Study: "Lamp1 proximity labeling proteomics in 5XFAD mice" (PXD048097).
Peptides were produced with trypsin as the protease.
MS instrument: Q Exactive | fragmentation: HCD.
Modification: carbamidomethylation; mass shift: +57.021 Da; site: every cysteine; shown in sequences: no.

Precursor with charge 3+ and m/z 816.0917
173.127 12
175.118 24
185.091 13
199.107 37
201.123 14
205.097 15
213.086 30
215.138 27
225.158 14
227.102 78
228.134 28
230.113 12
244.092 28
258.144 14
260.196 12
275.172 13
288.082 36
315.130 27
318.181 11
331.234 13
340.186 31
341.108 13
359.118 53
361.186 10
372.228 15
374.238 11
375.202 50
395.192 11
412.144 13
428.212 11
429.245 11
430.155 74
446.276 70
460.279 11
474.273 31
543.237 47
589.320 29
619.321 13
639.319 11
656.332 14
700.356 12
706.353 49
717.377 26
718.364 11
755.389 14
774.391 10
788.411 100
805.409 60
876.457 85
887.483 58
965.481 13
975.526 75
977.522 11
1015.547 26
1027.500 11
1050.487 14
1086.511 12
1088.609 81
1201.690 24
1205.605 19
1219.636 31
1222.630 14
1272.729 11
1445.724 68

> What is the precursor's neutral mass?
First m/z − 1.00728, then × 3: 2445.253 Da.

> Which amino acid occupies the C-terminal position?
Lysine (K).

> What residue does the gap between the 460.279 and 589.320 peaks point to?
Measured gap 129.041 versus residue mass 129.043: a match to glutamate (E).

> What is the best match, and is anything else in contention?
GLFGVPELSTPEGFQVAQEEALK [near certain]

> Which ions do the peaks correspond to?
mz,ion
260.20,y2
318.18,b3
331.23,y3
340.19,internal PEL
375.20,b4
428.21,internal VAQE
446.28,a5
460.28,y4
474.27,b5
589.32,y5
700.36,b7
717.38,y6
788.41,y7
887.48,y8
1015.55,y9
1219.64,y11
1445.72,y13

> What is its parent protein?
Mitochondrial intermediate peptidase (Mipep, A6H611), residues 62 to 84.

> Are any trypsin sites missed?
No.